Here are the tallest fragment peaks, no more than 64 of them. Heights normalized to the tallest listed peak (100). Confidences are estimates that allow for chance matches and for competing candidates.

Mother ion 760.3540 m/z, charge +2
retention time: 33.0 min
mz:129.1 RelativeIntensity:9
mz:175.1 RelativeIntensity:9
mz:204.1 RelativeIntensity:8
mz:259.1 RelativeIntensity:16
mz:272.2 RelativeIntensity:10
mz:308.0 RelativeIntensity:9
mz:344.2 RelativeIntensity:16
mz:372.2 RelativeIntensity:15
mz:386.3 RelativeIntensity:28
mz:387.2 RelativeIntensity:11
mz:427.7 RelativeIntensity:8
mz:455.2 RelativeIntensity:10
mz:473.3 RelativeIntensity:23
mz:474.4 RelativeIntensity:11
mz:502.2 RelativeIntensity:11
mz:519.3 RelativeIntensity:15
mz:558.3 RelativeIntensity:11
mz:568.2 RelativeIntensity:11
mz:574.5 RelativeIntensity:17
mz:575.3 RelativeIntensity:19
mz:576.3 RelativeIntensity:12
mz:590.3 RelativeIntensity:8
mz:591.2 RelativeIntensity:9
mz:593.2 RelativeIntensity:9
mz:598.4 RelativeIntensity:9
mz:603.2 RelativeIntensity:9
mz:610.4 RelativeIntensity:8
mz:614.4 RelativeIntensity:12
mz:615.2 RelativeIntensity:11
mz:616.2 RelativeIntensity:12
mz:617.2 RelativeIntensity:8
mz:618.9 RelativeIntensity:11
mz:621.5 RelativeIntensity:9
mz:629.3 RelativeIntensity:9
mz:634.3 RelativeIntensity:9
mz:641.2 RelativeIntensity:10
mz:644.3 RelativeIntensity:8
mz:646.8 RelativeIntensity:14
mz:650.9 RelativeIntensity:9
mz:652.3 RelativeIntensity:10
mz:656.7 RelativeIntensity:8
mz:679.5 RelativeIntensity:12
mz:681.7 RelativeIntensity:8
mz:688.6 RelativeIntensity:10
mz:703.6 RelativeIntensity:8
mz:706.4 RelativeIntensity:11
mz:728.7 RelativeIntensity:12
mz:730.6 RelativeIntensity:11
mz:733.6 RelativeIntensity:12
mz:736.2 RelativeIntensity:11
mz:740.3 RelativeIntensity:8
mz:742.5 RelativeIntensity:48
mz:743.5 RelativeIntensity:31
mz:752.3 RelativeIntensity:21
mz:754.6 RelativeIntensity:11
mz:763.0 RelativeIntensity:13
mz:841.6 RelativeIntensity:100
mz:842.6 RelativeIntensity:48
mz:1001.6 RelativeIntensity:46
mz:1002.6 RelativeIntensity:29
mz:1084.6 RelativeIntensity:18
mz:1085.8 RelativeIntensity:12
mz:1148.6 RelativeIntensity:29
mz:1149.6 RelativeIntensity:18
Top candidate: GSNIM[Oxidation]C[Carbamidomethyl]PGLTSPGGR
Estimated confidence: confident
Share of listed intensity explained: 44% | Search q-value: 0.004 | Organism: Toxoplasma gondii | Measured neutral mass: 1518.693 Da | Residues the ladder does not order: G1-S2, P7-L9, P12-G14
Ion assignments: 175.1 = y1, 259.1 = b3, 272.2 = y3-NH3, 344.2 = a4 or y7^2+, 372.2 = b4, 386.3 = y4, 473.3 = y5, 502.2 = b5-NH3, 519.3 = b5, 574.5 = y6, 688.6 = y13^2+, 841.6 = y9, 842.6 = y9 M+1, 1001.6 = y10, 1002.6 = y10 M+1, 1148.6 = y11, 1149.6 = y11 M+1

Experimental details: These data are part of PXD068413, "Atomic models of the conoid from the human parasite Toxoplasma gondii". Sample source (organism): Toxoplasma gondii. The peptides come from proteins digested with trypsin. Mass spectrometer: Orbitrap Eclipse. Low-resolution MS/MS; allow 0.5 m/z on fragment masses.